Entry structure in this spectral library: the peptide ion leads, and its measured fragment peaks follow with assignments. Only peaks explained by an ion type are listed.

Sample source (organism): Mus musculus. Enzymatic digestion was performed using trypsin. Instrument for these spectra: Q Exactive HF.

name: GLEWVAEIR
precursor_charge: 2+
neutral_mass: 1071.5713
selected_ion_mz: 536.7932
x: [102.05,143.12,159.09,171.11,175.12,271.18,288.13,288.20,298.12,300.16,316.13,417.25,486.24,488.28,587.35,756.40,773.43,884.47,902.47]
rel_int: [0.04,0.51,0.11,0.32,0.10,0.03,0.04,0.37,0.07,0.12,0.05,0.14,0.08,0.86,1.00,0.03,0.96,0.06,0.34]
ann: ["E immonium","a2","W immonium","b2","y1","y2-NH3","internal-EW-CO","y2","internal-EW-H2O","b3","internal-EW","y3","b4","y4","y5","y6-NH3","y6","y7-H2O","y7"]
Match probability: 99%